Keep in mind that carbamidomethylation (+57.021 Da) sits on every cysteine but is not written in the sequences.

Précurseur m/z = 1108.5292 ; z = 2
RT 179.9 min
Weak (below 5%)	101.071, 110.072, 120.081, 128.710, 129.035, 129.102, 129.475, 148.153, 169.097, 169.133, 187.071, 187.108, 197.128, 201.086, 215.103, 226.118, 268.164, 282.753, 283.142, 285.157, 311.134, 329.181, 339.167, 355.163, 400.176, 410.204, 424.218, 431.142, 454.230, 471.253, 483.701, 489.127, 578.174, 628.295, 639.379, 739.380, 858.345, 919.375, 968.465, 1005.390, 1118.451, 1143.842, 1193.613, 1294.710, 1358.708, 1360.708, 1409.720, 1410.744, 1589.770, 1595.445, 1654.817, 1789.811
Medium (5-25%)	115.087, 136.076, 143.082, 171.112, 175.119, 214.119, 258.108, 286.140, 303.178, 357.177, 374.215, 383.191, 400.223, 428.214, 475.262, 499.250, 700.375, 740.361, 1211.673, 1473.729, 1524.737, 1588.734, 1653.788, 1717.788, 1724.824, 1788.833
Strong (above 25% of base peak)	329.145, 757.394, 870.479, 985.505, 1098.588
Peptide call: AAADVAEDDM[+15.9949]ILDIGPQTAQR
Probability: 0.99
Mods: oxidation on M10; Formula: C91H150N26O36S; Cleavages seen: 18 of 20; From protein: Phosphoglycerate kinase (pgk, Q7WMK9); Neutral mass: 2215.044 Da; Residues whose order the peaks leave open: P16-Q17
Peaks accounted for:
101.071: imm(Q)
115.087: a2
143.082: b2
171.112: internal-VA
175.119: y1
187.071: internal-AD
187.108: internal-DV-CO
201.086: internal-AE
214.119: b3
215.103: internal-DV
226.118: internal-PQ
258.108: internal-AAD
268.164: internal-IGP
283.142: internal-GPQ
286.140: internal-ADV
303.178: y2
311.134: b4-H2O
329.145: b4
357.177: internal-AADV
374.215: y3
383.191: internal-DIGP
410.204: b5-H2O
428.214: b5
431.142: internal-AEDD
471.253: a6
475.262: y4
499.250: b6
628.295: b7
700.375: y6
739.380: y7-H2O
740.361: y7-NH3
757.394: y7
858.345: b9
870.479: y8
985.505: y9
1005.390: b10
1098.588: y10
1211.673: y11
1294.710: y12-CH4SO
1358.708: y12
1473.729: y13
1717.788: y15
1788.833: y16

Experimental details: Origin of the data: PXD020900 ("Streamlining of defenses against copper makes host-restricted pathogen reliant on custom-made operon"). The sample originates from Bordetella bronchiseptica. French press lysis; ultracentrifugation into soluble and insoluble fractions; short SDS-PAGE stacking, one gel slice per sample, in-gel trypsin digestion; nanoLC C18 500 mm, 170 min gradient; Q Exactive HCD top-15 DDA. The sample: material: cells; medium: Stainer-Scholte medium. Digestion enzyme: trypsin. Instrument for these spectra: Q Exactive.